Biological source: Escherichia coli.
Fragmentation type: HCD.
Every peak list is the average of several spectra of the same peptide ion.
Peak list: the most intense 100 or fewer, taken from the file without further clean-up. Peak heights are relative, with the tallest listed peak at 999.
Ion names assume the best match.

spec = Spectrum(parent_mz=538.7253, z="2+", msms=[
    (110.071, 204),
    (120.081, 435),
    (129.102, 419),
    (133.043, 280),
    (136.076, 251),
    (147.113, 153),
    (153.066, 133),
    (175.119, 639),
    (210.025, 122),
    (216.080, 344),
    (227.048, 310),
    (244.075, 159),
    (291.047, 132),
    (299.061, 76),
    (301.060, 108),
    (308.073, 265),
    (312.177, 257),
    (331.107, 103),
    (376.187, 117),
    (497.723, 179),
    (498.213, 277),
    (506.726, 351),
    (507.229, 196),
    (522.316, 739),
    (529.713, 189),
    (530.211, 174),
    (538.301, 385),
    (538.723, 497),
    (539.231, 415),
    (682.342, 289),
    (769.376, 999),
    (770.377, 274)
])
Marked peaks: 175.119 = y1 +R | 312.177 = y2 +H | 522.316 = y4 +PL | 682.342 = y5 +C(+57.02) | 769.376 = y6 +S | 308.073 = b2 +C(+57.02)M(+15.99) | 376.187 = y6-H2O²⁺ | 244.075 = b2-CH4SO | 331.107 = b3-CH4SO | 133.043 = a1 | 506.726 = precursor-CH4SO²⁺ | 538.723 = precursor²⁺ | 110.071 = H immonium | 507.229 = precursor-CH4SO²⁺ 13C | 539.231 = precursor²⁺ 13C | 770.377 = y6 13C
Call: C(+57.02)M(+15.99)SC(+57.02)PLHR, high, 99%
Modifications: carbamidomethylation on C1, oxidation on M2 and carbamidomethylation on C4; Monoisotopic mass: 1075.4361 Da; Bond coverage: 5 of 7; Order taken from the database: C1-M2, P5-L6